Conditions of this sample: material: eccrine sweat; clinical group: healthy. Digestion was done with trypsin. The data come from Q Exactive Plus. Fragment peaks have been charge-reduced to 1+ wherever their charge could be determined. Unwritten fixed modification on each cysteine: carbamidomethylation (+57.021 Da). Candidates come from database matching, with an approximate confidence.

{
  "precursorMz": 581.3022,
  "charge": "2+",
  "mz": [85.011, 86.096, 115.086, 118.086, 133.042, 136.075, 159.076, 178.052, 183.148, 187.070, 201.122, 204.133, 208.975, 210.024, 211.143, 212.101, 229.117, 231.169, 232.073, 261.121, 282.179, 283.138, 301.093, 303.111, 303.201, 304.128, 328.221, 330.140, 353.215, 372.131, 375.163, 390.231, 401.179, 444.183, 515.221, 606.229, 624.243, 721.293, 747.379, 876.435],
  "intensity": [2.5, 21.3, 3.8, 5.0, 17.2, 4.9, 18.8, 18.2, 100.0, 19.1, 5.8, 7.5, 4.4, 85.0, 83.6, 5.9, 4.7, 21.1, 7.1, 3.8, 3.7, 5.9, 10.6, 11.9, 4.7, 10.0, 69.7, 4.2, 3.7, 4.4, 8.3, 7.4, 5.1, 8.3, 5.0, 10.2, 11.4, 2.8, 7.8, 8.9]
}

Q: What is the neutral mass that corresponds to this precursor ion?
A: With 1.00728 as the proton mass, (m/z − 1.00728) × 2 = 1160.590 Da.

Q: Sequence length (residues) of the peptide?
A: Peptide length = 11 residues.

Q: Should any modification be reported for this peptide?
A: None.

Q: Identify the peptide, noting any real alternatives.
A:
1) AACASYPIPLV (very high, 99%)

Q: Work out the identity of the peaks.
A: 118.09 is y(1); 231.17 is y(2); 328.22 is y(3); 303.11 is b(3); 624.24 is b(6); 721.29 is b(7); 606.23 is b(6)-18; 115.09 is a(2); 86.10 is immonium L/I; 133.04 is immonium C(cam); 136.08 is immonium Y

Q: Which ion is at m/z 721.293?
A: For m/z 721.293, the assignment is b(7): the first 7 residues (AACASYP), charge 1+.

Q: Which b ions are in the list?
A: b3, b6 and b7.